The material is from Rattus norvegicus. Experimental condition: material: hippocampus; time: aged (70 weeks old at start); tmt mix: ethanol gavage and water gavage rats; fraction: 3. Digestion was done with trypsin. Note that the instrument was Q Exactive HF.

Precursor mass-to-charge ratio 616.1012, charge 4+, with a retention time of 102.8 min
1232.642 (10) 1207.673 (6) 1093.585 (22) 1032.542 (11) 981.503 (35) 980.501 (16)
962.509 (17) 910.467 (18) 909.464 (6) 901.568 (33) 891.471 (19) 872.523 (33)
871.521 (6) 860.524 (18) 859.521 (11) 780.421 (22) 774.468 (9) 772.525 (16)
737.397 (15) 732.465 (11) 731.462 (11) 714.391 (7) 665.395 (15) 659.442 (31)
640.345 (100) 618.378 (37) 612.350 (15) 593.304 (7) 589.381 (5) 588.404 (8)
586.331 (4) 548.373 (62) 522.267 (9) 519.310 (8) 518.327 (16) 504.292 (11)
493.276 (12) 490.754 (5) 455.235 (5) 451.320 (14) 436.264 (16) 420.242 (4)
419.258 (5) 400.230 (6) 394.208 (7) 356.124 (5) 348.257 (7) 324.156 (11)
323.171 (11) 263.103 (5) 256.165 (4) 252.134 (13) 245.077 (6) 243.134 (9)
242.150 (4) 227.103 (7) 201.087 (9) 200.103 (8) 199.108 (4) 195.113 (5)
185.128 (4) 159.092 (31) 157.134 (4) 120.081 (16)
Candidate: (tmtpro)-NVFDEAILAALEPPEPK(tmtpro)
Chance of being right: 99%
Precursor error: -0.2 ppm
Matched intensity: 26%
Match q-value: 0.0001
Protein: Cell division control protein 42 homolog (Cdc42, Q8CFN2)
Location: 167-183
Organism: Rattus norvegicus
Peak identities:
548.37 → y2
780.42 → b4
1093.59 → b7
980.50 → b6
436.26 → y5^2
120.08 → imm(F)
518.33 → b2
665.40 → b3
451.32 → y1
324.16 → internal EPP
774.47 → y4
909.46 → b5
871.52 → y5
419.26 → b1
256.17 → internal LAA